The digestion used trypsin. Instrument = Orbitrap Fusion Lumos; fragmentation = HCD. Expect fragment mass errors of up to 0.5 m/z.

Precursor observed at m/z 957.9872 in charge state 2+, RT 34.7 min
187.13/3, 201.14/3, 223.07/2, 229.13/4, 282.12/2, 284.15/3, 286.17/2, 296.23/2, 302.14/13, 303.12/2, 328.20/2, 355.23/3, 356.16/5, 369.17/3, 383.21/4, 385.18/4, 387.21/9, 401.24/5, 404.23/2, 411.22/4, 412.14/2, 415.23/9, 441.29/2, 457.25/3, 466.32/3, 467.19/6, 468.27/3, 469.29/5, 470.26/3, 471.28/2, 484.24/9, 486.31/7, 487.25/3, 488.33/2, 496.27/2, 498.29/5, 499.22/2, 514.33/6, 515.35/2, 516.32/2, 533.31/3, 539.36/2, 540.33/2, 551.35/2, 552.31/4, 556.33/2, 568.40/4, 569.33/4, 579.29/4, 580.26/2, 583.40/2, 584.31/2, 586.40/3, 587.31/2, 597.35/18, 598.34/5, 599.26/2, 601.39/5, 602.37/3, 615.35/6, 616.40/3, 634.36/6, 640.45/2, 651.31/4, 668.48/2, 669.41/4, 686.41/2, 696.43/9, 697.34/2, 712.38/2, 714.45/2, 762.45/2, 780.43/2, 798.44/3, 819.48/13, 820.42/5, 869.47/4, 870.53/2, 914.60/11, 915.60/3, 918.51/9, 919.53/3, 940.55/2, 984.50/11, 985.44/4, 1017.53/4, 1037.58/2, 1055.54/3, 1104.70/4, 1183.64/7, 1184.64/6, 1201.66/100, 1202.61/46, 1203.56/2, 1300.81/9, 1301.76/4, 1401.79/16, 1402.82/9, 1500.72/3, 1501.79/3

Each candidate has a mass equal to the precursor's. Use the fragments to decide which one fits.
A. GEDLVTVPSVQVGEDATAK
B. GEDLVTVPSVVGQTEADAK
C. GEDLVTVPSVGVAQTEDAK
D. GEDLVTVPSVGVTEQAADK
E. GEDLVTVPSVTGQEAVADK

GEDLVTVPSVVGQTEADAK, candidate B.

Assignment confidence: 99%
What each peak is:
y4	404.23
y5	533.31
y6	634.36
y7	762.45
y8	819.48
y9	918.51
y10	1017.53
y11	1104.70
y12	1201.66
y12++	601.39
y13	1300.81
y14	1401.79
b2	187.13
b3	302.14
b4	415.23
b5	514.33
b6	615.35
b7	714.45
y2-NH3	201.14
y5-NH3	516.32
y12-H2O	1183.64
b3-H2O	284.15
b5-H2O	496.27
b6-H2O	597.35
b7-H2O	696.43
a5	486.31
a7	686.41
a4 or y4-NH3	387.21
b7-H2O isotope	697.34
y8 isotope	820.42
y9 isotope	919.53
y12 isotope	1202.61
y13 isotope	1301.76
y14 isotope	1402.82